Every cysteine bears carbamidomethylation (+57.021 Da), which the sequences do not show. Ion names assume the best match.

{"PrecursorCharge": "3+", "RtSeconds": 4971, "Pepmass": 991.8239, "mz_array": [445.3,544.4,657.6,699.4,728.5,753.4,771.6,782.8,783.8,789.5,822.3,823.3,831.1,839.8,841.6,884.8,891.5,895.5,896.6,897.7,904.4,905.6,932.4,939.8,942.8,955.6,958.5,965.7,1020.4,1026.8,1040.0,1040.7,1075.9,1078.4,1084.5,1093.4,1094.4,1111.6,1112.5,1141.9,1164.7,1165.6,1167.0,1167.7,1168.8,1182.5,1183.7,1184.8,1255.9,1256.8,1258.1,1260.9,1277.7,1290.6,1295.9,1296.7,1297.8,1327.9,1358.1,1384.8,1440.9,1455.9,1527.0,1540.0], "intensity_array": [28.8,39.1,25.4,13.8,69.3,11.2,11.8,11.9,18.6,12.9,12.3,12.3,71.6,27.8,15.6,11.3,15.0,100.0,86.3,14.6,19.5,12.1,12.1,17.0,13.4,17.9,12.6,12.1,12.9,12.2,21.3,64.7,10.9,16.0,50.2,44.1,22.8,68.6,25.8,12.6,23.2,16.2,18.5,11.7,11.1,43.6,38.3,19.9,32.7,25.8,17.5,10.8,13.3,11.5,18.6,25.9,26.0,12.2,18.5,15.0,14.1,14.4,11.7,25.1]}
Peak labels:
699.4,y6+
895.5,y8+
1111.6,y10+
1182.5,y11+
904.4,y17++
939.8,y18++
1093.4,y20++
789.5,b7+
1167.7,b10+
1296.7,b11+
783.8,b14++
932.4,b17++
1040.0,b19++
1277.7,y12-H2O+
839.8,y16++ or b15++
1112.5,y10+ isotope
1183.7,y11+ isotope
1297.8,b11+ isotope
ID: LQLSFSIFCAEPATLLADTPVNDGAWH
Match confidence: fairly high, 90%
Alternative assignments: none in contention
PTMs: only the fixed ones
Calculated monoisotopic mass: 2972.4378 Da
Precursor error: +4.0 ppm
Matched intensity: 35%
Backbone bonds with an ion: 9 of 26
Cleavage: one end was not made by the enzyme

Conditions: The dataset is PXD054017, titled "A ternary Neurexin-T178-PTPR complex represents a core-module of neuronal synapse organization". The study covers Mus musculus and Rattus norvegicus. Recorded for this sample: material: brain membrane fraction; treatment: affinity purification with anti-NRX1-3; method: Orbitrap Elite, CID top10. The digestion used trypsin. Fragmentation used: CID. Fragments were measured at unit resolution, so match them within 0.5 m/z.